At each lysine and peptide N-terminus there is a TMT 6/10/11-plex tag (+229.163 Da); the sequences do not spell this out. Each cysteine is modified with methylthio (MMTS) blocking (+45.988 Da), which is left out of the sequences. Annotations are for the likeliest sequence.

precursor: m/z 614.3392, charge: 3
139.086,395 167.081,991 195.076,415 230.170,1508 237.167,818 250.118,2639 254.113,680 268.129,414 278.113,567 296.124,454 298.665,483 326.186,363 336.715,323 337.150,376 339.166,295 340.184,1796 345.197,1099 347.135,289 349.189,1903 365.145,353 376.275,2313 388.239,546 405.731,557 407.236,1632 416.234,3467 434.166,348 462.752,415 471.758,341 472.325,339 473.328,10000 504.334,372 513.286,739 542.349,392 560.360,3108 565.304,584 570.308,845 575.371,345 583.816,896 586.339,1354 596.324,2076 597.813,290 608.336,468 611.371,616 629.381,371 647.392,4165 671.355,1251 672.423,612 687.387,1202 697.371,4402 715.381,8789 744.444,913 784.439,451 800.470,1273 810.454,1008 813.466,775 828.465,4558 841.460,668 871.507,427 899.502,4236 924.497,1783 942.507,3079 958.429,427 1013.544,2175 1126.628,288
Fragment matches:
376.275 → y1 +K
473.328 → y2 +P
237.167 → y2(2+)
560.360 → y3 +S
647.392 → y4 +S
744.444 → y5 +P
813.466 → y6 +S(-h2o)
407.236 → y6(2+)
942.507 → y7 +E
471.758 → y7(2+)
1013.544 → y8 +A
1126.628 → y9 +L
345.197 → b1 +D
416.234 → b2 +A
513.286 → b3 +P
715.381 → b5 +TT
828.465 → b6 +L
899.502 → b7 +A
542.349 → y3-18
629.381 → y4-18
924.497 → y7-18
462.752 → y7-18(2+)
596.324 → b4-18
697.371 → b5-18
810.454 → b6-18
388.239 → a2
687.387 → a5
800.470 → a6
871.507 → a7
608.336 → precursor-18(3+)
139.086 → int(S(-h2o)P-28)
167.081 → int(S(-h2o)P)
254.113 → int(S(-h2o)PS)
278.113 → int(ES(-h2o)P-18)
296.124 → int(ES(-h2o)P)
230.170 → tag ion
Peptide call: DAPTTLAES(-h2o)PSSPK
Confidence: fairly high, 90%
Modifications: dehydration on S9 | Mass error: -1.4 ppm | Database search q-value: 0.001 | Organism: Mus musculus

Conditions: Material from Mus musculus was analysed. Sample conditions: strain: C57BL/6J; material: quadriceps muscle; extract: TiO2 phosphopeptide enrichment (acetyl-lysine flow-through); sex: female; mixed groups: young, aged, aged + Corylin, pooled reference. Digestion enzyme: trypsin. Mass spectrometer: Orbitrap Fusion Lumos.